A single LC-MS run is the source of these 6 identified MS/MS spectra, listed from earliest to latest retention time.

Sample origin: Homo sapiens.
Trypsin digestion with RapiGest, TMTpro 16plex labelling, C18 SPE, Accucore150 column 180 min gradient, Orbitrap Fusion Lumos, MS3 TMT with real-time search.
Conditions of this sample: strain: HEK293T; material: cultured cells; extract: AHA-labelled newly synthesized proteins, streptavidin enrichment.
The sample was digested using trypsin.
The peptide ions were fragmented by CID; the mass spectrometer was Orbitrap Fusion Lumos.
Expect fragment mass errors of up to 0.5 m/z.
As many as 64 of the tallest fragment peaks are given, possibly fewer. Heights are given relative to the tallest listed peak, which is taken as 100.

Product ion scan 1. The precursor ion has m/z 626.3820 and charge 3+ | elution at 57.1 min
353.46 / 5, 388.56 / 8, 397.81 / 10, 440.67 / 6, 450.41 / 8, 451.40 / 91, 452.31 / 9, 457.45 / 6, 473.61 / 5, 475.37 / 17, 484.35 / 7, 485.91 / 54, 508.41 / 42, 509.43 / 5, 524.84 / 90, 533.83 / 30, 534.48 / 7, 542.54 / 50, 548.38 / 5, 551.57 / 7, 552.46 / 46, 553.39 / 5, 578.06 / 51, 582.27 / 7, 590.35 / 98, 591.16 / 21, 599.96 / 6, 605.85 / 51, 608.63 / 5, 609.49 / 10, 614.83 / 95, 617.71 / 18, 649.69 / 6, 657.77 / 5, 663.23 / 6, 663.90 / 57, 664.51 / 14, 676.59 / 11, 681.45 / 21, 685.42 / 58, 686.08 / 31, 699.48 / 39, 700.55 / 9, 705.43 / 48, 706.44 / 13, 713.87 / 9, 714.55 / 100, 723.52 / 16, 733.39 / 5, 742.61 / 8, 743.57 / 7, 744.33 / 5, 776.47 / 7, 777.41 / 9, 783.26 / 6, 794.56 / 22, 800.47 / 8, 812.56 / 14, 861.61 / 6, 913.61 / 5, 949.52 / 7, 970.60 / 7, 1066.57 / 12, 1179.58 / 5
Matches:
1. [TMTpro]-APVIDIGIANTGK[TMTpro] (prob. 0.99)
Formula: C72[13C]14H147N17[15N]4O24
What each peak is:
353.46 / 5 (unassigned), 388.56 / 8 (unassigned), 397.81 / 10 (y(5)++), 440.67 / 6 (unassigned), 450.41 / 8 (unassigned), 451.40 / 91 (y(1)), 452.31 / 9 (y(1) isotope), 457.45 / 6 (b(6)++), 473.61 / 5 (unassigned), 475.37 / 17 (unassigned), 484.35 / 7 (unassigned), 485.91 / 54 (b(7)++), 508.41 / 42 (y(2)), 509.43 / 5 (y(2) isotope), 524.84 / 90 (unassigned), 533.83 / 30 (unassigned), 534.48 / 7 (unassigned), 542.54 / 50 (b(8)++), 548.38 / 5 (unassigned), 551.57 / 7 (unassigned), 552.46 / 46 (unassigned), 553.39 / 5 (unassigned), 578.06 / 51 (b(9)++), 582.27 / 7 (unassigned), 590.35 / 98 (unassigned), 591.16 / 21 (unassigned), 599.96 / 6 (unassigned), 605.85 / 51 (unassigned), 608.63 / 5 (unassigned), 609.49 / 10 (y(3)), 614.83 / 95 (unassigned), 617.71 / 18 (unassigned), 649.69 / 6 (unassigned), 657.77 / 5 (unassigned), 663.23 / 6 (unassigned), 663.90 / 57 (unassigned), 664.51 / 14 (unassigned), 676.59 / 11 (b(11)-H2O++), 681.45 / 21 (unassigned), 685.42 / 58 (b(11)++ or b(4)), 686.08 / 31 (unassigned), 699.48 / 39 (unassigned), 700.55 / 9 (unassigned), 705.43 / 48 (unassigned), 706.44 / 13 (unassigned), 713.87 / 9 (b(12)++), 714.55 / 100 (unassigned), 723.52 / 16 (y(4)), 733.39 / 5 (unassigned), 742.61 / 8 (y(12)-H2O++), 743.57 / 7 (unassigned), 744.33 / 5 (unassigned), 776.47 / 7 (y(5)-H2O), 777.41 / 9 (y(5)-NH3), 783.26 / 6 (unassigned), 794.56 / 22 (y(5)), 800.47 / 8 (b(5)), 812.56 / 14 (unassigned), 861.61 / 6 (unassigned), 913.61 / 5 (b(6)), 949.52 / 7 (unassigned), 970.60 / 7 (b(7)), 1066.57 / 12 (unassigned), 1179.58 / 5 (unassigned)

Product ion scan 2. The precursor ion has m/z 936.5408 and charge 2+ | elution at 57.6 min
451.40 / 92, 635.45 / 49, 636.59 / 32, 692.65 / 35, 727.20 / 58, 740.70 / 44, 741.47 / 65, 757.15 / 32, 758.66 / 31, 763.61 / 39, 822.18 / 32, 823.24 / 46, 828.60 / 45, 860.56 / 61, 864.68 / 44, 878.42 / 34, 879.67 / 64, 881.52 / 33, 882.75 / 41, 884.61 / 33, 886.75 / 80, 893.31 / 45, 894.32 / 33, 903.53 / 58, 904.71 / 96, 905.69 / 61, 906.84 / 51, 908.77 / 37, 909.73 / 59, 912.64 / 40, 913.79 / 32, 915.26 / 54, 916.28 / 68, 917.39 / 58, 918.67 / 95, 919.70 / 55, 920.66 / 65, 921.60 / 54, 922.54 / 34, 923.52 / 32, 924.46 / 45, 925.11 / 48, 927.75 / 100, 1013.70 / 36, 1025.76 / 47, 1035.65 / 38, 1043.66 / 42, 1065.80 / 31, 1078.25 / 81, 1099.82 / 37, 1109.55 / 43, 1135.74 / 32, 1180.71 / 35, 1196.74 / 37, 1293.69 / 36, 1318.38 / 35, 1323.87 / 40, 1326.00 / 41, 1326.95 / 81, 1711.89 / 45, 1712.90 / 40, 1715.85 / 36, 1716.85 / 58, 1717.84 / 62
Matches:
1. [TMTpro]-SVLNEFDAIQK[TMTpro] (prob. 0.90)
Formula: C72[13C]14H140N16[15N]4O25
What each peak is:
451.40 / 92 (y(1)), 635.45 / 49 (unassigned), 636.59 / 32 (unassigned), 692.65 / 35 (y(3)), 727.20 / 58 (unassigned), 740.70 / 44 (unassigned), 741.47 / 65 (unassigned), 757.15 / 32 (unassigned), 758.66 / 31 (unassigned), 763.61 / 39 (y(4)), 822.18 / 32 (unassigned), 823.24 / 46 (unassigned), 828.60 / 45 (unassigned), 860.56 / 61 (unassigned), 864.68 / 44 (unassigned), 878.42 / 34 (y(5)), 879.67 / 64 (unassigned), 881.52 / 33 (unassigned), 882.75 / 41 (unassigned), 884.61 / 33 (unassigned), 886.75 / 80 (unassigned), 893.31 / 45 (unassigned), 894.32 / 33 (unassigned), 903.53 / 58 (unassigned), 904.71 / 96 (unassigned), 905.69 / 61 (unassigned), 906.84 / 51 (unassigned), 908.77 / 37 (unassigned), 909.73 / 59 (unassigned), 912.64 / 40 (unassigned), 913.79 / 32 (unassigned), 915.26 / 54 (unassigned), 916.28 / 68 (unassigned), 917.39 / 58 (unassigned), 918.67 / 95 (unassigned), 919.70 / 55 (unassigned), 920.66 / 65 (unassigned), 921.60 / 54 (unassigned), 922.54 / 34 (unassigned), 923.52 / 32 (unassigned), 924.46 / 45 (unassigned), 925.11 / 48 (unassigned), 927.75 / 100 (precursor-H2O++), 1013.70 / 36 (unassigned), 1025.76 / 47 (y(6)), 1035.65 / 38 (unassigned), 1043.66 / 42 (unassigned), 1065.80 / 31 (unassigned), 1078.25 / 81 (unassigned), 1099.82 / 37 (unassigned), 1109.55 / 43 (b(7)), 1135.74 / 32 (unassigned), 1180.71 / 35 (b(8)), 1196.74 / 37 (unassigned), 1293.69 / 36 (b(9)), 1318.38 / 35 (unassigned), 1323.87 / 40 (unassigned), 1326.00 / 41 (unassigned), 1326.95 / 81 (unassigned), 1711.89 / 45 (unassigned), 1712.90 / 40 (unassigned), 1715.85 / 36 (unassigned), 1716.85 / 58 (unassigned), 1717.84 / 62 (unassigned)

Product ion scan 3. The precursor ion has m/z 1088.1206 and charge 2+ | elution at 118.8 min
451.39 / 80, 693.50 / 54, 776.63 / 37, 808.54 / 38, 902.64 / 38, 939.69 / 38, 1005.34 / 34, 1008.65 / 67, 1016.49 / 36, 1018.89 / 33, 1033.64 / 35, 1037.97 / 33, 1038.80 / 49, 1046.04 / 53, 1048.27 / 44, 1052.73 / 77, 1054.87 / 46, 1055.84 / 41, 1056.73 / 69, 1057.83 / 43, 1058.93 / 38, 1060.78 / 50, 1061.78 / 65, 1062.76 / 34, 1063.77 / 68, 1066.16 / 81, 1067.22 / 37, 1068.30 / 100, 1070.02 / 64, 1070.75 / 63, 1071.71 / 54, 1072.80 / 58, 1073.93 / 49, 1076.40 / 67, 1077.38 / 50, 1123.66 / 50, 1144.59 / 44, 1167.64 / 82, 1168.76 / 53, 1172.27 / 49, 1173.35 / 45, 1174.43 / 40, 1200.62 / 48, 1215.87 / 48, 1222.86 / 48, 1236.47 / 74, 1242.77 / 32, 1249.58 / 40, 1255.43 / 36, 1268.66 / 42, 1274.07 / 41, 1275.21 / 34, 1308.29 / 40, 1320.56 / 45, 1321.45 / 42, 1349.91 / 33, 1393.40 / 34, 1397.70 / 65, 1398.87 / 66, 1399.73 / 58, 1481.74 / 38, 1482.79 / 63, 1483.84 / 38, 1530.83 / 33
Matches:
1. [TMTpro]-LNLMYIDSIDLEK[TMTpro] (prob. 0.90)
Formula: C86[13C]14H165N17[15N]4O29S
What each peak is:
451.39 / 80 (y(1)), 693.50 / 54 (y(3)), 776.63 / 37 (b(4)), 808.54 / 38 (y(4)), 902.64 / 38 (unassigned), 939.69 / 38 (b(5)), 1005.34 / 34 (unassigned), 1008.65 / 67 (y(6)), 1016.49 / 36 (unassigned), 1018.89 / 33 (unassigned), 1033.64 / 35 (unassigned), 1037.97 / 33 (unassigned), 1038.80 / 49 (unassigned), 1046.04 / 53 (unassigned), 1048.27 / 44 (unassigned), 1052.73 / 77 (b(6)), 1054.87 / 46 (unassigned), 1055.84 / 41 (unassigned), 1056.73 / 69 (unassigned), 1057.83 / 43 (unassigned), 1058.93 / 38 (unassigned), 1060.78 / 50 (unassigned), 1061.78 / 65 (unassigned), 1062.76 / 34 (unassigned), 1063.77 / 68 (unassigned), 1066.16 / 81 (unassigned), 1067.22 / 37 (unassigned), 1068.30 / 100 (unassigned), 1070.02 / 64 (unassigned), 1070.75 / 63 (unassigned), 1071.71 / 54 (unassigned), 1072.80 / 58 (unassigned), 1073.93 / 49 (unassigned), 1076.40 / 67 (unassigned), 1077.38 / 50 (unassigned), 1123.66 / 50 (y(7)), 1144.59 / 44 (unassigned), 1167.64 / 82 (b(7)), 1168.76 / 53 (b(7) isotope), 1172.27 / 49 (unassigned), 1173.35 / 45 (unassigned), 1174.43 / 40 (unassigned), 1200.62 / 48 (unassigned), 1215.87 / 48 (unassigned), 1222.86 / 48 (unassigned), 1236.47 / 74 (unassigned), 1242.77 / 32 (unassigned), 1249.58 / 40 (unassigned), 1255.43 / 36 (unassigned), 1268.66 / 42 (unassigned), 1274.07 / 41 (unassigned), 1275.21 / 34 (unassigned), 1308.29 / 40 (unassigned), 1320.56 / 45 (unassigned), 1321.45 / 42 (unassigned), 1349.91 / 33 (unassigned), 1393.40 / 34 (unassigned), 1397.70 / 65 (unassigned), 1398.87 / 66 (unassigned), 1399.73 / 58 (unassigned), 1481.74 / 38 (unassigned), 1482.79 / 63 (b(10)), 1483.84 / 38 (b(10) isotope), 1530.83 / 33 (y(10))

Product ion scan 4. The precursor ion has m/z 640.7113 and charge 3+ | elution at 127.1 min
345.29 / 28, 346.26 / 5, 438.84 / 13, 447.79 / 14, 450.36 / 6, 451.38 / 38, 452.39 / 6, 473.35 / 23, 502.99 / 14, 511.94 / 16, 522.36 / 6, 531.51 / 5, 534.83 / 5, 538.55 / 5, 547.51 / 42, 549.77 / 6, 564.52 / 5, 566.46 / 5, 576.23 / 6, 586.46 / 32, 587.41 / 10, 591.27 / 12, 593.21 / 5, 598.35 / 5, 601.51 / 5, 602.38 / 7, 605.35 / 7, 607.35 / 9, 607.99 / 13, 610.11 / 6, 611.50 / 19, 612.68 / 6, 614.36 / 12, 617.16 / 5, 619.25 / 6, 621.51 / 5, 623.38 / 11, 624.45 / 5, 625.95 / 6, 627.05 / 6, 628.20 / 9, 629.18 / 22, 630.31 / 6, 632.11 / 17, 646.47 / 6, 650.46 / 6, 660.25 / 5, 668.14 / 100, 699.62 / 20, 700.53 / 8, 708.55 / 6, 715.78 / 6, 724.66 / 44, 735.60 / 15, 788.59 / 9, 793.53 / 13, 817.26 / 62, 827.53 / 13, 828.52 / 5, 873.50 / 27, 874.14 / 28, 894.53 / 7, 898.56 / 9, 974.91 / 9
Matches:
1. [TMTpro]-LLDFTQAQILQGLR (prob. 0.99)
Formula: C81[13C]7H147N21[15N]2O24
What each peak is:
345.29 / 28 (y(3)), 346.26 / 5 (unassigned), 438.84 / 13 (unassigned), 447.79 / 14 (unassigned), 450.36 / 6 (unassigned), 451.38 / 38 (unassigned), 452.39 / 6 (unassigned), 473.35 / 23 (y(4)), 502.99 / 14 (unassigned), 511.94 / 16 (unassigned), 522.36 / 6 (unassigned), 531.51 / 5 (b(2)), 534.83 / 5 (unassigned), 538.55 / 5 (unassigned), 547.51 / 42 (b(7)++), 549.77 / 6 (unassigned), 564.52 / 5 (y(10)++), 566.46 / 5 (unassigned), 576.23 / 6 (unassigned), 586.46 / 32 (y(5)), 587.41 / 10 (y(5) isotope), 591.27 / 12 (unassigned), 593.21 / 5 (unassigned), 598.35 / 5 (unassigned), 601.51 / 5 (unassigned), 602.38 / 7 (unassigned), 605.35 / 7 (unassigned), 607.35 / 9 (unassigned), 607.99 / 13 (unassigned), 610.11 / 6 (unassigned), 611.50 / 19 (b(8)++), 612.68 / 6 (unassigned), 614.36 / 12 (unassigned), 617.16 / 5 (unassigned), 619.25 / 6 (unassigned), 621.51 / 5 (unassigned), 623.38 / 11 (unassigned), 624.45 / 5 (unassigned), 625.95 / 6 (unassigned), 627.05 / 6 (unassigned), 628.20 / 9 (unassigned), 629.18 / 22 (unassigned), 630.31 / 6 (unassigned), 632.11 / 17 (unassigned), 646.47 / 6 (b(3)), 650.46 / 6 (unassigned), 660.25 / 5 (unassigned), 668.14 / 100 (b(9)++), 699.62 / 20 (y(6)), 700.53 / 8 (y(6) isotope), 708.55 / 6 (unassigned), 715.78 / 6 (unassigned), 724.66 / 44 (b(10)++), 735.60 / 15 (unassigned), 788.59 / 9 (b(11)++), 793.53 / 13 (b(4)), 817.26 / 62 (b(12)++), 827.53 / 13 (y(7)), 828.52 / 5 (y(7) isotope), 873.50 / 27 (b(13)++), 874.14 / 28 (unassigned), 894.53 / 7 (b(5)), 898.56 / 9 (y(8)), 974.91 / 9 (unassigned)

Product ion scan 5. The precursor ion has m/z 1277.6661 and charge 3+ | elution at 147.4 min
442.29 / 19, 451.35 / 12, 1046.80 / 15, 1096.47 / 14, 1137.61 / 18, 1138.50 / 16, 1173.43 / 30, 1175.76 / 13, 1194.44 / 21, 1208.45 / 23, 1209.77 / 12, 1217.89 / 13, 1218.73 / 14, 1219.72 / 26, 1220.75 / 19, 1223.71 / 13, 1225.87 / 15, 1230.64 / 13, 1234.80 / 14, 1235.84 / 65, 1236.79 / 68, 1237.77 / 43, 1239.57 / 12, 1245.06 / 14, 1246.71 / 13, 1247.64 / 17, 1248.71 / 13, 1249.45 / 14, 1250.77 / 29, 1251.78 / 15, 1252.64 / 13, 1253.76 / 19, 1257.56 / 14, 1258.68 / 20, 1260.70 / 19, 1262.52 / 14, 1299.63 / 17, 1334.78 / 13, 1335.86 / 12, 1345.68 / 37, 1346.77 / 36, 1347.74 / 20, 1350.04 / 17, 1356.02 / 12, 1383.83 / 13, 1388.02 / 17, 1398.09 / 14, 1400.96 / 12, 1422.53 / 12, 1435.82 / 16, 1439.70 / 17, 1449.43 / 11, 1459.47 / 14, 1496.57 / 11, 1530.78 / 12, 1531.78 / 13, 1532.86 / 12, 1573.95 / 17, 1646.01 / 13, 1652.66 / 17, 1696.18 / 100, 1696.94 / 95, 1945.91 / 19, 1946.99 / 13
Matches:
1. [TMTpro]-AVENTVQEAVGQDEAVYMEEVPLALTAQVPGLR (prob. 0.90)
Formula: C161[13C]7H273N41[15N]2O56S
What each peak is:
442.29 / 19 (y(4)), 451.35 / 12 (unassigned), 1046.80 / 15 (unassigned), 1096.47 / 14 (unassigned), 1137.61 / 18 (unassigned), 1138.50 / 16 (unassigned), 1173.43 / 30 (unassigned), 1175.76 / 13 (b(8) or b(19)-H2O++), 1194.44 / 21 (unassigned), 1208.45 / 23 (unassigned), 1209.77 / 12 (unassigned), 1217.89 / 13 (unassigned), 1218.73 / 14 (y(12)-NH3 or a(9)), 1219.72 / 26 (unassigned), 1220.75 / 19 (unassigned), 1223.71 / 13 (unassigned), 1225.87 / 15 (unassigned), 1230.64 / 13 (unassigned), 1234.80 / 14 (y(23)-H2O++), 1235.84 / 65 (y(12)), 1236.79 / 68 (unassigned), 1237.77 / 43 (unassigned), 1239.57 / 12 (unassigned), 1245.06 / 14 (unassigned), 1246.71 / 13 (b(9)), 1247.64 / 17 (unassigned), 1248.71 / 13 (unassigned), 1249.45 / 14 (b(20)++), 1250.77 / 29 (unassigned), 1251.78 / 15 (unassigned), 1252.64 / 13 (unassigned), 1253.76 / 19 (unassigned), 1257.56 / 14 (unassigned), 1258.68 / 20 (unassigned), 1260.70 / 19 (unassigned), 1262.52 / 14 (unassigned), 1299.63 / 17 (unassigned), 1334.78 / 13 (y(13)), 1335.86 / 12 (y(13) isotope), 1345.68 / 37 (b(10)), 1346.77 / 36 (b(10) isotope), 1347.74 / 20 (unassigned), 1350.04 / 17 (unassigned), 1356.02 / 12 (unassigned), 1383.83 / 13 (unassigned), 1388.02 / 17 (unassigned), 1398.09 / 14 (unassigned), 1400.96 / 12 (unassigned), 1422.53 / 12 (unassigned), 1435.82 / 16 (unassigned), 1439.70 / 17 (b(24)++), 1449.43 / 11 (unassigned), 1459.47 / 14 (unassigned), 1496.57 / 11 (unassigned), 1530.78 / 12 (b(12)), 1531.78 / 13 (b(12) isotope), 1532.86 / 12 (unassigned), 1573.95 / 17 (unassigned), 1646.01 / 13 (b(28)++ or b(13)), 1652.66 / 17 (unassigned), 1696.18 / 100 (unassigned), 1696.94 / 95 (unassigned), 1945.91 / 19 (unassigned), 1946.99 / 13 (unassigned)

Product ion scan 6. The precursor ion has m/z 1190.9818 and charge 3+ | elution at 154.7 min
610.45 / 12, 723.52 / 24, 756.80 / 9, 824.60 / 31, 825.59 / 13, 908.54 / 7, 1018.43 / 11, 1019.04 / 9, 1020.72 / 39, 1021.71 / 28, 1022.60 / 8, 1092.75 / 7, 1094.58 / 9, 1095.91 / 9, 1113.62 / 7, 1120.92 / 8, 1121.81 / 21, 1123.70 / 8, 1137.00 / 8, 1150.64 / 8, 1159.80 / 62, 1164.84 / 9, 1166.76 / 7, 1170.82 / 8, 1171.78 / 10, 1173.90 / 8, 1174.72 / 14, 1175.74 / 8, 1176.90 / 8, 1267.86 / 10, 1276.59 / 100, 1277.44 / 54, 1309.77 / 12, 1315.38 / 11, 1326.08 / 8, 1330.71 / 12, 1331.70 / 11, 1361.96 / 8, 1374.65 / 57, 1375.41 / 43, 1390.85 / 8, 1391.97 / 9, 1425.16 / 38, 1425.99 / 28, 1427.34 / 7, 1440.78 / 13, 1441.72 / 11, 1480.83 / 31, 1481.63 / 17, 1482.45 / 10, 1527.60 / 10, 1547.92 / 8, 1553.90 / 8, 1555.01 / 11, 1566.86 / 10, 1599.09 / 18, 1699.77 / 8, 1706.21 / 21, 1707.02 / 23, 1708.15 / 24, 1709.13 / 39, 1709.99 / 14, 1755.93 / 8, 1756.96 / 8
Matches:
1. [TMTpro]-ASFITPVPGGVGPMTVAMLMQSTVESAK[TMTpro]R (prob. 0.99)
Formula: C145[13C]14H266N36[15N]4O45S3
What each peak is:
610.45 / 12 (b(3)), 723.52 / 24 (b(4)), 756.80 / 9 (unassigned), 824.60 / 31 (b(5)), 825.59 / 13 (b(5) isotope), 908.54 / 7 (b(16)++), 1018.43 / 11 (unassigned), 1019.04 / 9 (unassigned), 1020.72 / 39 (b(7)), 1021.71 / 28 (b(7) isotope), 1022.60 / 8 (unassigned), 1092.75 / 7 (y(17)++), 1094.58 / 9 (y(7)), 1095.91 / 9 (unassigned), 1113.62 / 7 (unassigned), 1120.92 / 8 (unassigned), 1121.81 / 21 (unassigned), 1123.70 / 8 (unassigned), 1137.00 / 8 (unassigned), 1150.64 / 8 (unassigned), 1159.80 / 62 (unassigned), 1164.84 / 9 (unassigned), 1166.76 / 7 (unassigned), 1170.82 / 8 (y(19)++), 1171.78 / 10 (unassigned), 1173.90 / 8 (unassigned), 1174.72 / 14 (b(9)), 1175.74 / 8 (b(9) isotope), 1176.90 / 8 (unassigned), 1267.86 / 10 (unassigned), 1276.59 / 100 (y(22)++), 1277.44 / 54 (unassigned), 1309.77 / 12 (y(9)), 1315.38 / 11 (unassigned), 1326.08 / 8 (y(23)++), 1330.71 / 12 (unassigned), 1331.70 / 11 (unassigned), 1361.96 / 8 (unassigned), 1374.65 / 57 (y(24)++), 1375.41 / 43 (unassigned), 1390.85 / 8 (unassigned), 1391.97 / 9 (unassigned), 1425.16 / 38 (y(25)++), 1425.99 / 28 (unassigned), 1427.34 / 7 (unassigned), 1440.78 / 13 (y(10)), 1441.72 / 11 (y(10) isotope), 1480.83 / 31 (y(26)++), 1481.63 / 17 (unassigned), 1482.45 / 10 (unassigned), 1527.60 / 10 (unassigned), 1547.92 / 8 (unassigned), 1553.90 / 8 (y(11)), 1555.01 / 11 (y(27)++), 1566.86 / 10 (unassigned), 1599.09 / 18 (unassigned), 1699.77 / 8 (unassigned), 1706.21 / 21 (unassigned), 1707.02 / 23 (unassigned), 1708.15 / 24 (unassigned), 1709.13 / 39 (unassigned), 1709.99 / 14 (unassigned), 1755.93 / 8 (y(13)), 1756.96 / 8 (y(13) isotope)